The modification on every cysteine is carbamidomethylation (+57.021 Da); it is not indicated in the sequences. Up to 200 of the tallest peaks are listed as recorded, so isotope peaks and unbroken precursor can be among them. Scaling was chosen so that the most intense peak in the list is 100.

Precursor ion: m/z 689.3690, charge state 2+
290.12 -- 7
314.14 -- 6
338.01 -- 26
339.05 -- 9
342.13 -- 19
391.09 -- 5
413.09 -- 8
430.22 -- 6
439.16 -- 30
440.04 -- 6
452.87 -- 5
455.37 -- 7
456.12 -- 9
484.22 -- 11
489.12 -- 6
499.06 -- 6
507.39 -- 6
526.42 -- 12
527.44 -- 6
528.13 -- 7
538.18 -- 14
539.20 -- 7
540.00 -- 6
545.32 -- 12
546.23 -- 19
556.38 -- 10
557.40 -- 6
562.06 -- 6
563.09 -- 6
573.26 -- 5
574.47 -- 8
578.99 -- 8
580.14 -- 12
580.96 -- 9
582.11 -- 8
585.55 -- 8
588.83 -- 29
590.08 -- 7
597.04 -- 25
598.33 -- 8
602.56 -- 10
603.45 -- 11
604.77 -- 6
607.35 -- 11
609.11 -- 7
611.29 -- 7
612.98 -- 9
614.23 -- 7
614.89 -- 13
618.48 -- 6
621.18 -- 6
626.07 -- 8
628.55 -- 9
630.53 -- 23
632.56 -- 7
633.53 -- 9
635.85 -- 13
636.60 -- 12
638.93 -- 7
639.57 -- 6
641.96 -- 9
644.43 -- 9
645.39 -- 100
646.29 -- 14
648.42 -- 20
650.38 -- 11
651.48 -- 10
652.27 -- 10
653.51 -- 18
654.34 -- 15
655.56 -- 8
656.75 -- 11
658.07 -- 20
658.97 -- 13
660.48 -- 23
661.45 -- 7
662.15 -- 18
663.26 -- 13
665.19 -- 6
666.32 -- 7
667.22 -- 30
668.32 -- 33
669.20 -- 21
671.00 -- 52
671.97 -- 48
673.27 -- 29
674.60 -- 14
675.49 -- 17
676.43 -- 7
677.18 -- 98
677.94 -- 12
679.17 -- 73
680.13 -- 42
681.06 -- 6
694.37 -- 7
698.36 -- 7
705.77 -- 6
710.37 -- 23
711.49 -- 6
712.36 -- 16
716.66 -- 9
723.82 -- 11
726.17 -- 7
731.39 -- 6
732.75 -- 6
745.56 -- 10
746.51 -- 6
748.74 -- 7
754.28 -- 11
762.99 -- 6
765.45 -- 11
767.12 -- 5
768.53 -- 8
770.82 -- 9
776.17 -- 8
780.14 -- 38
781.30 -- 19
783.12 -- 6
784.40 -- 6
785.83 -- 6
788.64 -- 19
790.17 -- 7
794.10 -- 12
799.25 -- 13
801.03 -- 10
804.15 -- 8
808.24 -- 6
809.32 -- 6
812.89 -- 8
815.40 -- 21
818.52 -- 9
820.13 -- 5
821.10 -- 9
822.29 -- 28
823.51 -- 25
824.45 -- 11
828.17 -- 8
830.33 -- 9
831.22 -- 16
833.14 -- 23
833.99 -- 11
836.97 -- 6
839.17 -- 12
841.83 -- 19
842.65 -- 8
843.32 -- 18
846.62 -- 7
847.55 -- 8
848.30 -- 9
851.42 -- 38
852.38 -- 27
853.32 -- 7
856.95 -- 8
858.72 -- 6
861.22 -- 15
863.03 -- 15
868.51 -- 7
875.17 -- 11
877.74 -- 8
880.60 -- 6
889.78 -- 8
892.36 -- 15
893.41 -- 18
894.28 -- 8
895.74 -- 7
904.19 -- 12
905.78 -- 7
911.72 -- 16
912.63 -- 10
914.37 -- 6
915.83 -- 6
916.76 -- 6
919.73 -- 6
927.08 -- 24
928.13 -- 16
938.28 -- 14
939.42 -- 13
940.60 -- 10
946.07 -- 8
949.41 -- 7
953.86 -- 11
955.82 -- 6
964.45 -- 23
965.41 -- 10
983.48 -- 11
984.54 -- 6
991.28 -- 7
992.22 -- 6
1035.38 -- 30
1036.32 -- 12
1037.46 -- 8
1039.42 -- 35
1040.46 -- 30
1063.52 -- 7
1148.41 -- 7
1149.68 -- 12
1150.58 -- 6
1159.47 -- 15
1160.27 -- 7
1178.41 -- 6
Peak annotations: 338.01 is y2, 439.16 is y3, 538.18 is y4, 667.22 is y5, 780.14 is y6, 851.42 is y7, 964.45 is y8, 694.37 is b7-NH3, 822.29 is b8-H2O, 440.04 is y3 iso1, 781.30 is y6 iso1, 965.41 is y8 iso1
Call: N[+0.9840]NIALALEVTYR
Match probability: 20%
Other contenders: NN[+0.9840]IALALEVTYR [10%]; NNIALALEVTYR isolated at M+1 [5%]; something unlisted [65%]
Precursor neutral mass: 1376.723 Da

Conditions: Proteins were digested with trypsin. The peptide ions were fragmented by CID. Fragments were measured at unit resolution, so match them within 0.5 m/z.